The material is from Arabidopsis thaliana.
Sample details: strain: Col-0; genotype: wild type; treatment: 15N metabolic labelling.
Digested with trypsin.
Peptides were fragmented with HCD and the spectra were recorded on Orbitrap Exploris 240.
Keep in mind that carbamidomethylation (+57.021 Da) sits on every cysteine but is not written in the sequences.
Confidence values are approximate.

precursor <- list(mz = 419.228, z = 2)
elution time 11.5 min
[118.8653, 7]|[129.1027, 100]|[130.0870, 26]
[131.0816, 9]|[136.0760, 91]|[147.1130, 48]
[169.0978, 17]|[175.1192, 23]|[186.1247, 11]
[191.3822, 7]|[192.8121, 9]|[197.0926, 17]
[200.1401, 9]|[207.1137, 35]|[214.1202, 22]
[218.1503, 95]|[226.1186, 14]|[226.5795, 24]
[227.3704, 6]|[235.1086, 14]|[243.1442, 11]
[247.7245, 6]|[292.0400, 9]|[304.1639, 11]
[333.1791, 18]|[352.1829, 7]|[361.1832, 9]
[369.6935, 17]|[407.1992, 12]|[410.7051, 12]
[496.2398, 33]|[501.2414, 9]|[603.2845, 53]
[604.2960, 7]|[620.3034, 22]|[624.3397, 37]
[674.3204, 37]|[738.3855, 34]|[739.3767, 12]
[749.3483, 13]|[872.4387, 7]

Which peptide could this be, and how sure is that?
* VNKYDAK	high

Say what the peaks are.
147.11 is y1 +K, 218.15 is y2 +A, 333.18 is y3 +D, 496.24 is y4 +Y, 624.34 is y5 +K, 738.39 is y6 +N, 369.69 is y6^2, 214.12 is b2 +VN, 620.30 is b5 +KYD, 129.10 is y1-H2O, 130.09 is y1-NH3, 200.14 is y2-H2O, 304.16 is y5-NH3^2, 361.18 is y6-NH3^2, 197.09 is b2-NH3, 603.28 is b5-NH3, 674.32 is b6-NH3, 186.12 is a2, 243.14 is int. NK, 136.08 is imm(Y)

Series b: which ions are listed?
b2 and b5.

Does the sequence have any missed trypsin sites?
Count: 1. Location: after K3.

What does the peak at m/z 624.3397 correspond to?
For m/z 624.3397, the assignment is y5: the last 5 residues (KYDAK), charge 1+.